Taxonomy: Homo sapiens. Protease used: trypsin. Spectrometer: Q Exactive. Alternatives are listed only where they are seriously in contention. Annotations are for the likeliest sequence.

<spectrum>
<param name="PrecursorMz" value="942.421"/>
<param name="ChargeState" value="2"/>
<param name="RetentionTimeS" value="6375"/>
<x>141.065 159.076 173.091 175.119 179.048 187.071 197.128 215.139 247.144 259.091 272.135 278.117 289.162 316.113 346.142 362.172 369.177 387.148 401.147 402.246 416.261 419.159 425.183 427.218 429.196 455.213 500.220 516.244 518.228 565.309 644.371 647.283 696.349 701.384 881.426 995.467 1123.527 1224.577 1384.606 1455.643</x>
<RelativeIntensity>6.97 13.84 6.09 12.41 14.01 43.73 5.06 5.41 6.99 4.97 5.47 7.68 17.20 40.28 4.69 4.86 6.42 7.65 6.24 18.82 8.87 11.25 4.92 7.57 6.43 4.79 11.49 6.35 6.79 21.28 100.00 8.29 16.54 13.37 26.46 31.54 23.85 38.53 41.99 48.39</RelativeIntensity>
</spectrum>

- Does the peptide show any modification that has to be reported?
  Yes. Present: carbamidomethylation on C6.

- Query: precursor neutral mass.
  1882.827 Da, the result of (m/z minus 1.00728) times 2.

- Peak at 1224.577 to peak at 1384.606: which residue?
  For a gap of 160.029, the match is cysteine (C) with carbamidomethylation, with residue mass 160.031.

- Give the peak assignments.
  m/z 175.119: y(1) +R
m/z 289.162: y(2) +N
m/z 402.246: y(3) +L
m/z 565.309: y(4) +Y
m/z 696.349: y(5) +M
m/z 881.426: y(7) +GQ
m/z 995.467: y(8) +N
m/z 1123.527: y(9) +Q
m/z 1224.577: y(10) +T
m/z 1384.606: y(11) +C[Carbamidomethyl]
m/z 1455.643: y(12) +A
m/z 187.071: b(2) +GE
m/z 316.113: b(3) +E
m/z 429.196: b(4) +I
m/z 272.135: y(2)-NH3
m/z 159.076: a(2)
m/z 259.091: int. EE

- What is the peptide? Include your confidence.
  - GEEIAC[Carbamidomethyl]TQNGQMYLNR - high